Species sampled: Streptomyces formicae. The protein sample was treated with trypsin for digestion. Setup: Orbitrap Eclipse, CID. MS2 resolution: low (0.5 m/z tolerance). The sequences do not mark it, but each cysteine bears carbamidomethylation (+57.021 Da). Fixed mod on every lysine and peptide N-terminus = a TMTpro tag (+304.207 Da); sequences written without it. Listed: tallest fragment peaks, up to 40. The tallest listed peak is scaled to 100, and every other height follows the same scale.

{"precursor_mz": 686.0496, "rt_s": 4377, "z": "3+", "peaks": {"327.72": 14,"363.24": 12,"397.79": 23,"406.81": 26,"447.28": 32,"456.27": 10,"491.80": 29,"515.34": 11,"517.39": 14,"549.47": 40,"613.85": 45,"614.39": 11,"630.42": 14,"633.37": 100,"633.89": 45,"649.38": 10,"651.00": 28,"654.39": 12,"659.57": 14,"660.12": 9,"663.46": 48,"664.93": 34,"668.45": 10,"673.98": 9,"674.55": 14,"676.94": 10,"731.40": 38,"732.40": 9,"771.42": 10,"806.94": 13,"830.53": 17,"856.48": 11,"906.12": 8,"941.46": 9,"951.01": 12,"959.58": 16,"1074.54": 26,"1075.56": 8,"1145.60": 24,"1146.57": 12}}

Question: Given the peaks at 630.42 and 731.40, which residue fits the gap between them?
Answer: Here the gap is 100.98, a match for threonine (T) with its residue mass of 101.05.

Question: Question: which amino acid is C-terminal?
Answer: Arginine, i.e. R.

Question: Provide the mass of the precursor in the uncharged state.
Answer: 2055.127 Da, which is the difference m/z − 1.00728 multiplied by 3.

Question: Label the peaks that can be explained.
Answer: y5 = 515.34, y6 +D = 630.42, y7 +T = 731.40, y8 +V = 830.53, y9 +E = 959.58, y10 +D = 1074.54, y11 +A = 1145.60, b2 +LV = 517.39, b3++ +H = 327.72, b4++ +A = 363.24, b6++ +SV = 456.27, b7++ +A = 491.80, b8++ +D = 549.47, b9++ +E = 613.85, b10++ +V = 663.46, b12++ +TD = 771.42, b13++ +A = 806.94, b14++ +V = 856.48, b15++ +V = 906.12, b5++ or y8-H2O++ = 406.81, b3 or b10-H2O++ = 654.39, y7 isotope = 732.40, y10 isotope = 1075.56, y11 isotope = 1146.57

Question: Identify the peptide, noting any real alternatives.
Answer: LVHASVADEVTDAVVAR
Probability correct: 99%
Other contenders: n/a